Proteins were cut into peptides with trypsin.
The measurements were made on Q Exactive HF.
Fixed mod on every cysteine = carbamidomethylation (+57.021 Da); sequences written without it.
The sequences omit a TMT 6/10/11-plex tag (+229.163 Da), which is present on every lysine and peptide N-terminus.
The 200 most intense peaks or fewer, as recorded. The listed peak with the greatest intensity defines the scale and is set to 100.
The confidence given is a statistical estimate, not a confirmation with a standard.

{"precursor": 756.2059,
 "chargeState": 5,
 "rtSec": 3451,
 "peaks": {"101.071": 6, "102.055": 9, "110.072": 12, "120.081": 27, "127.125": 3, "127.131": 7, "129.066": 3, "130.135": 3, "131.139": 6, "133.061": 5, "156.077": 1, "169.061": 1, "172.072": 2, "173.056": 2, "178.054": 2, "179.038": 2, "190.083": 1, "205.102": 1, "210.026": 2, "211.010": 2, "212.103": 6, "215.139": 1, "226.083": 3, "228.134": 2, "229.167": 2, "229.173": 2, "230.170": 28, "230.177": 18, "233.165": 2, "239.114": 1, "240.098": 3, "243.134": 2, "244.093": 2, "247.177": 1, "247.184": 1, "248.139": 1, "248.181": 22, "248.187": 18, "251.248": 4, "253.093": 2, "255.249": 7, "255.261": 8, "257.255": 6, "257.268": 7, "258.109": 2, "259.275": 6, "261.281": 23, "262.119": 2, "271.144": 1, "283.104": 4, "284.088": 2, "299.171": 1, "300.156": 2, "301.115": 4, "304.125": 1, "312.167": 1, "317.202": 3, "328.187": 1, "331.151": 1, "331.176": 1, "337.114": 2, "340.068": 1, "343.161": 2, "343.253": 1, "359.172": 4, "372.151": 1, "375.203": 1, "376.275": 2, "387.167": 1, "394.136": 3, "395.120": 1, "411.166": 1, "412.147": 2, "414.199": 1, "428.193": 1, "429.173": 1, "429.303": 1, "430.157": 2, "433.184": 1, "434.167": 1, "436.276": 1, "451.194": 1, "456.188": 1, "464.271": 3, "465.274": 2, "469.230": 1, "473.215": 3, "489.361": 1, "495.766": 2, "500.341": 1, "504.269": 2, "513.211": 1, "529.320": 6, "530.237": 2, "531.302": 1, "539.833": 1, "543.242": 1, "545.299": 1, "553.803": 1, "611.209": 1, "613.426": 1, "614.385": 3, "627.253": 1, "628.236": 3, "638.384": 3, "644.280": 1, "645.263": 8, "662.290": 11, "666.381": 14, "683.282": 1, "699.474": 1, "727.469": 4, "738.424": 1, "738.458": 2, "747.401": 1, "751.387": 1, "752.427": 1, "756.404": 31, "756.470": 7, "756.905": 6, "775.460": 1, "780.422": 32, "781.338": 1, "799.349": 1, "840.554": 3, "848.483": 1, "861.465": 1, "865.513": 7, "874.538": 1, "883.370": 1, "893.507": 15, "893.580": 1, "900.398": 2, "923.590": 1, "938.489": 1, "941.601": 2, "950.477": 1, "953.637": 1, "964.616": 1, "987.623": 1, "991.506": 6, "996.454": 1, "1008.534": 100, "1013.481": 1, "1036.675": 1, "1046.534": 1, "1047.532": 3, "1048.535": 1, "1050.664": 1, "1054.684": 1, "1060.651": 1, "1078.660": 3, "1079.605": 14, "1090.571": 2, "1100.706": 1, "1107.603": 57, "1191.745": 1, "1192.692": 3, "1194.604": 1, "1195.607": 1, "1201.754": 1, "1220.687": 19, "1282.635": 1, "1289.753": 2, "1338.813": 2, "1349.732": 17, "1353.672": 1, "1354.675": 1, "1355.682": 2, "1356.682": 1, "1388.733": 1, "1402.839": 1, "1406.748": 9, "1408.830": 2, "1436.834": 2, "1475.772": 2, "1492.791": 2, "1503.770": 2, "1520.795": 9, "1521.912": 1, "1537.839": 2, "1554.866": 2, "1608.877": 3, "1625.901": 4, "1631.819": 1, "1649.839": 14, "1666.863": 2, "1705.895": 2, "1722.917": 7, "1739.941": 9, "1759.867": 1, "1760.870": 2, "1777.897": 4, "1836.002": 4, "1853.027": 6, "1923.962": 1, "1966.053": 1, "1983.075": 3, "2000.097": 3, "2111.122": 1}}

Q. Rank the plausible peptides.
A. LGEHNIDVLEGNEQFINAAKIITHPNFNGN [99%]

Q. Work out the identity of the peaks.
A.
101.071,Imm-Q
102.055,Imm-E
110.072,Imm-H
120.081,Imm-F
127.125,reporter ion
127.131,reporter ion
130.135,reporter ion
131.139,reporter ion
133.061,y(1)
172.072,y(2)-H2O
173.056,y(2)-NH3
190.083,y(2)
212.103,int(PN)
215.139,int(IT)
226.083,int(NE-H2O)
228.134,int(NI)
230.170,cleaved tag
239.114,int(TH)
240.098,int(EQ-H2O)
243.134,int(LE)
244.093,int(NE)
258.109,int(EQ)
262.119,int(NF)
283.104,int(EGN-H2O)
299.171,int(INA)
300.156,int(LEG)
301.115,int(EGN)
304.125,y(3)
328.187,int(IDV)
343.161,int(NID)
343.253,b(1)
359.172,int(PNF)
372.151,int(NEQ)
375.203,int(FIN)
414.199,int(LEGN)
429.173,int(GNEQ)
429.303,int(AK)
430.157,int(EGNE)
433.184,y(4)-H2O
434.167,y(4)-NH3
451.194,y(4)
473.215,int(PNFN)
495.766,b(7)-H2O^2
500.341,int(AAK)
529.320,b(3)
530.237,int(PNFNG)
545.299,b(8)-H2O^2
613.426,int(AAKI)
614.385,int(NAAK)
638.384,a(4)
645.263,y(6)-NH3
662.290,y(6)
666.381,b(4)
752.427,a(5)
780.422,b(5)
799.349,y(7)
861.465,y(14)-H2O^2
865.513,a(6)
883.370,y(8)-NH3
893.507,b(6)
900.398,y(8)
991.506,b(7)-NH3
996.454,y(9)-NH3
1008.534,b(7)
1013.481,y(9)
1079.605,a(8)
1090.571,b(8)-NH3
1107.603,b(8)
1192.692,a(9)
1220.687,b(9)
1349.732,b(10)
1388.733,b(11)-H2O
1406.748,b(11)
1492.791,a(12)
1503.770,b(12)-NH3
1520.795,b(12)
1537.839,y(12)-NH3
1554.866,y(12)
1608.877,y(13)-NH3
1625.901,y(13)
1631.819,b(13)-H2O
1649.839,b(13)
1722.917,y(14)-NH3
1739.941,y(14)
1760.870,b(14)-NH3
1777.897,b(14)
1836.002,y(15)-NH3
1853.027,y(15)
1983.075,y(16)-NH3
2000.097,y(16)
2111.122,y(17)-NH3